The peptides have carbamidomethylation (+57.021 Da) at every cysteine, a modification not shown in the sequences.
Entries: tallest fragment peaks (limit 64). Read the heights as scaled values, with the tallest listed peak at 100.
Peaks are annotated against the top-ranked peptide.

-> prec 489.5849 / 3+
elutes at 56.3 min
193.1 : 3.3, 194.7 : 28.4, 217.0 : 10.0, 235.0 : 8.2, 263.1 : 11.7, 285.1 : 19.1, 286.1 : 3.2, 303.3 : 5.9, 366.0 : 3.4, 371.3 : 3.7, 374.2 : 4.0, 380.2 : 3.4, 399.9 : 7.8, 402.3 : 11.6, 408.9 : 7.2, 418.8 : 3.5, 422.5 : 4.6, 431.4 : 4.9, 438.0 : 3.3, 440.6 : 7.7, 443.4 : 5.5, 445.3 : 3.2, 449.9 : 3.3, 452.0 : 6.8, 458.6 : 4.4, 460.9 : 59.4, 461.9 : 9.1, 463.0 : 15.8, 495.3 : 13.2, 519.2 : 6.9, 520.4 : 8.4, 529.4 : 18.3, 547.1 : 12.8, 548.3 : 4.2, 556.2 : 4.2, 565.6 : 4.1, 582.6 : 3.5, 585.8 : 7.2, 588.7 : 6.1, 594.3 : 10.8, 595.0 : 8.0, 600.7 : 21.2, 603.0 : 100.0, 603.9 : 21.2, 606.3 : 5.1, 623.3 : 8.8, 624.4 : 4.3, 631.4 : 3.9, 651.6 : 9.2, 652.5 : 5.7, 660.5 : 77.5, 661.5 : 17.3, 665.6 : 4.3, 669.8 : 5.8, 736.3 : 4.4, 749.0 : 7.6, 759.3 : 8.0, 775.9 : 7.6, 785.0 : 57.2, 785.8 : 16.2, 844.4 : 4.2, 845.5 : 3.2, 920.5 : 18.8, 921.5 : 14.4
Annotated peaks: y4 = 495.3, y5 +Q = 623.3, y8 +PSI = 920.5, y8^2+ = 460.9, y9^2+ +H = 529.4, y10^2+ +F = 603.0, y10^3+ = 402.3, y11^2+ +D = 660.5, b2 +FD = 263.1, b4 +FH = 547.1, b7 +PSI = 844.4, y5-NH3 = 606.3, y9-H2O^2+ = 520.4, a2 = 235.0, y10-NH3^2+ or y10-H2O^2+ = 594.3, b4 M+1 = 548.3, y5 M+1 = 624.4
Call: FDFHPSIQGYKK (99%)
Theoretical neutral mass: 1465.7354 Da; Precursor error: -1.7 ppm; Cleavages seen: 6 of 11; From protein: Surface lipoprotein (p65, Q5ZZN0); Position in protein: 321-332; Cleavage: one end was not made by the enzyme

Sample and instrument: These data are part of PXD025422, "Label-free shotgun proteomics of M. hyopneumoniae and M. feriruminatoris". The study's record names Mesomycoplasma hyopneumoniae 232 and Mycoplasma feriruminatoris. Recorded for this sample: strain: 232; material: cells; medium: Hayflick medium without glucose with 0.5% sodium pyruvate; time: 48 h growth. Proteins were subjected to digestion with trypsin. Run on LTQ Orbitrap Velos, fragmented with CID. MS2 resolution: low (0.5 m/z tolerance).